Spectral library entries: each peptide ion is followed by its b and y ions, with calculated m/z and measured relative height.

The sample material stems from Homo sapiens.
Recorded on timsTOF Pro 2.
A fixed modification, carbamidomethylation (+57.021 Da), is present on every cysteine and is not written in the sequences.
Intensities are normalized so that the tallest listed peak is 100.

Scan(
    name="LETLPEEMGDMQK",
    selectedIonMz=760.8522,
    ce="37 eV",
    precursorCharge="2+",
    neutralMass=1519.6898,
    mz=[1278.5704, 1177.5228, 1064.4387, 943.4441, 838.3433, 709.3008, 578.2603, 457.2657, 406.2119, 344.1816, 243.1339],
    intensity=[21, 6, 53, 26, 31, 19, 27, 37, 54, 100, 61],
    ion=["y11", "y10", "y9", "b8", "y7", "y6", "y5", "b4", "y3", "b3", "b2"]
)

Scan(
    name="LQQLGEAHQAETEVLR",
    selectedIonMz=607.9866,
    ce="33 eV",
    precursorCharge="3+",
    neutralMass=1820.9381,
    mz=[1339.6600, 1082.5590, 945.5000, 817.4414, 790.9050, 746.4043, 726.8757, 670.3337, 641.8229, 617.3617, 577.3016, 541.7831, 483.2926, 409.2243, 387.2714, 370.2085, 288.2030, 242.1499],
    intensity=[58, 46, 87, 89, 38, 47, 100, 93, 57, 52, 53, 95, 81, 44, 86, 65, 41, 66],
    ion=["y12", "y9", "y8", "y7", "y14 2+", "y6", "y13 2+", "y12 2+", "y11 2+", "y5", "y10 2+", "y9 2+", "b4", "y7 2+", "y3", "b3", "y2", "b2"]
)

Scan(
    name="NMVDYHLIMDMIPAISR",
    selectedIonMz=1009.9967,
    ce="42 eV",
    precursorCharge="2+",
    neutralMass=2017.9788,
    mz=[1146.6010, 1033.5168, 902.4764, 623.2494, 543.3250, 460.1860],
    intensity=[25, 21, 84, 62, 58, 100],
    ion=["y10", "y9", "y8", "b5", "y5", "b4"]
)

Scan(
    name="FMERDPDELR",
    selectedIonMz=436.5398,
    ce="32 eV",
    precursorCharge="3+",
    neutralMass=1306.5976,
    mz=[744.3522, 679.2868, 629.3253, 580.7719, 532.2725, 515.2516, 417.2456, 288.2030],
    intensity=[36, 49, 100, 42, 29, 77, 61, 38],
    ion=["y6", "b5", "y5", "y9 2+", "y4", "y8 2+", "y3", "y2"]
)